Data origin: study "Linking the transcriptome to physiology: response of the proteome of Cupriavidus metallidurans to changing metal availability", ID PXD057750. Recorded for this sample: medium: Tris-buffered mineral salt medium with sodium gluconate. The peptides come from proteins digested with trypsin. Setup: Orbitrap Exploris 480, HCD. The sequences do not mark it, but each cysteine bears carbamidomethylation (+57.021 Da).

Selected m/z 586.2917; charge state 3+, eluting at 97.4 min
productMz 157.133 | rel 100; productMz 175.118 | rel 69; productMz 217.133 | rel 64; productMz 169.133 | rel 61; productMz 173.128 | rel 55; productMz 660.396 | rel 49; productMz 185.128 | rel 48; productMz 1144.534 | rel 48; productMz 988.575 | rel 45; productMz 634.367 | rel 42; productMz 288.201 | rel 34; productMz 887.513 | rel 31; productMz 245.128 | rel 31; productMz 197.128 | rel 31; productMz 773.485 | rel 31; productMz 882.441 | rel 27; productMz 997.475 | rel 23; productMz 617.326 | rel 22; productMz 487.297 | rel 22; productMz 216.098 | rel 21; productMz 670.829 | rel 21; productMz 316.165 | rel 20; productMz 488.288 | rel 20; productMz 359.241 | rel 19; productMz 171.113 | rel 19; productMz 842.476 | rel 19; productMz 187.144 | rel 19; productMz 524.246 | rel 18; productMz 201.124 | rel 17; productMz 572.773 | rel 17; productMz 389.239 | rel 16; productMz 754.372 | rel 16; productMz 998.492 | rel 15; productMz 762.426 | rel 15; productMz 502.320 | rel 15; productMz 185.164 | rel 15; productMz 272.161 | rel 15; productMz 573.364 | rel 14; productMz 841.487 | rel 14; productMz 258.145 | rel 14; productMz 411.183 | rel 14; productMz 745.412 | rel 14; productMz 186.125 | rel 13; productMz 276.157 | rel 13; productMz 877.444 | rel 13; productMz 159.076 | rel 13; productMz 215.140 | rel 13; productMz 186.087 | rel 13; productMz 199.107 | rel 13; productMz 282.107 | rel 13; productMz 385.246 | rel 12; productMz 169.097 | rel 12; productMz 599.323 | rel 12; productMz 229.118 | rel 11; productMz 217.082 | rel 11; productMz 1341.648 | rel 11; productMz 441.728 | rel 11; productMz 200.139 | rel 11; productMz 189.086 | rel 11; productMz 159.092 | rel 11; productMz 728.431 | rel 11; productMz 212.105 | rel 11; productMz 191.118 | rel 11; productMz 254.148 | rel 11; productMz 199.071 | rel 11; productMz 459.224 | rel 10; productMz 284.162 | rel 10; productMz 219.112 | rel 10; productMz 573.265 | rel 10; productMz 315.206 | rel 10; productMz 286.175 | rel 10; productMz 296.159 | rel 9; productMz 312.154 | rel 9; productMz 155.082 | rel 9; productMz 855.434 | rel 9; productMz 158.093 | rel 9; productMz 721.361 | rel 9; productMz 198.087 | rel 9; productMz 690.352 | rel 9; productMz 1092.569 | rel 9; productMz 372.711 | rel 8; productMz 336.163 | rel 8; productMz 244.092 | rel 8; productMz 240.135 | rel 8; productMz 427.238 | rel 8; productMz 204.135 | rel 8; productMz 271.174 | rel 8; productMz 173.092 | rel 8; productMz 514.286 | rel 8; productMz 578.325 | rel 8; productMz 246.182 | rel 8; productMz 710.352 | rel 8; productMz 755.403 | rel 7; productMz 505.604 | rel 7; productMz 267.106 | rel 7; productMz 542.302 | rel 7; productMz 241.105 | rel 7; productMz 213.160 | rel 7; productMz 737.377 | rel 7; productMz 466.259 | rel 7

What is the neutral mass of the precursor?
In daltons, 1755.853, from (m/z − 1.00728) × 3.

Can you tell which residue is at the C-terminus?
The residue is arginine (R).

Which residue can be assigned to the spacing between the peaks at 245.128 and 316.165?
Peak-to-peak difference 71.037; matches alanine (A), residue mass 71.037.

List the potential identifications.
PFATPVFDGAHEAEIR
Reliability: 99%

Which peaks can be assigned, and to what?
175.118 y1+, 288.201 y2+, 488.288 y4+, 617.326 y5+, 754.372 y6+, 882.441 y8+, 441.728 y8++, 997.475 y9+, 1144.534 y10+, 572.773 y10++, 721.361 y13++, 245.128 b2+, 316.165 b3+, 670.829 b13++, 158.093 y1-NH3+, 271.174 y2-NH3+, 599.323 y5-H2O+, 217.133 a2+, 244.092 internal DGA, 459.224 internal PVFD

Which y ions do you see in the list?
y1, y2, y4, y5, y6, y8, y9, y10 and y13.

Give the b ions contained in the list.
b2, b3 and b13.

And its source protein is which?
DNA-directed RNA polymerase subunit beta (rpoB, Q1LI20), residues 1197 to 1212.